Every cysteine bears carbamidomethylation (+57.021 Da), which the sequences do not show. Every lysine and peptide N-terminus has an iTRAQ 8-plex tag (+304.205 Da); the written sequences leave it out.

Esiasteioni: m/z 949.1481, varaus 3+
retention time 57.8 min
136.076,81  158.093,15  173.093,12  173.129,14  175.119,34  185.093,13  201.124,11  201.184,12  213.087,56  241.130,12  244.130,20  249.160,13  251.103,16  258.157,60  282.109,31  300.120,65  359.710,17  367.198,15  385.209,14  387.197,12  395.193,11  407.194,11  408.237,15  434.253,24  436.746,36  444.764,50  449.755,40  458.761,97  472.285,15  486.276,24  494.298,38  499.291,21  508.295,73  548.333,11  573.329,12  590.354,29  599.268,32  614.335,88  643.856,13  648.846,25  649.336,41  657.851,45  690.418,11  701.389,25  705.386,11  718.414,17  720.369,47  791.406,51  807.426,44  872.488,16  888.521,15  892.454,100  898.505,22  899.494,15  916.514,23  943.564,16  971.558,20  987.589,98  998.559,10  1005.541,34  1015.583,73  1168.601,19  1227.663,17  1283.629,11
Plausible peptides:
  ERQPTVPDSLADYITAAYVEM[Oxidation]R (90%)
Elemental formula: C117[13C]7H197N32[15N]O41S
Theoretical neutral mass: 2844.4271 Da
Intensity explained: 83%
Bond coverage: 10 of 21
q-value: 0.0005
Protein match: DNA replication licensing factor MCM7 (Mcm7, A6KSS8)
Residues: 568-589
Order taken from the database: P7-D8, L10-D12, Y13-M21
Peaks accounted for: 892.454 [y8-CH4SO] | 987.589 [a6] | 458.761 [b5++] | 614.335 [b8++] | 136.076 [imm Y] | 1015.583 [b6] | 508.295 [b6++] | 300.120 [internal-PDS] | 258.157 [y2-CH4SO] | 213.087 [internal-PD] | 791.406 [y7-CH4SO] | 720.369 [y6-CH4SO] | 657.851 [b9++] | 807.426 [b12++] | 649.336 [b9-NH3++] | 449.755 [b5-H2O++] | 175.119 [y1] | 1005.541 [y9-CH4SO] | 599.268 [internal-PDSLAD] | 282.109 [internal-PDS-H2O] | 590.354 [b2] | 701.389 [b3-NH3] | 648.846 [b9-H2O++] | 434.253 [b1] | 916.514 [b5] | 898.505 [b5-H2O] | 499.291 [b6-H2O++] | 244.130 [internal-TAA] | 1168.601 [y10-CH4SO] | 359.710 [b3++] | 718.414 [b3] | 1227.663 [b8] | 888.521 [a5] | 899.494 [b5-NH3] | 158.093 [y1-NH3] | 408.237 [b4++] | 173.129 [internal-TV-CO] | 185.093 [internal-PD-CO] | 387.197 [y3-CH4SO] | 173.093 [internal-TA] | 573.329 [b2-NH3] | 1283.629 [y11-CH4SO] | 690.418 [a3] | 407.194 [internal-TAAY] | 201.124 [internal-TV] | 705.386 [b10-H2O++] | 998.559 [b6-NH3]

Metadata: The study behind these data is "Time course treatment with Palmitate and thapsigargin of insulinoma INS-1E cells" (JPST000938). The sample is from Rattus rattus. Sample conditions: material: INS-1E insulinoma cells; strain: INS-1E. Proteolysis was carried out with trypsin. Measured on LTQ Orbitrap Velos (HCD).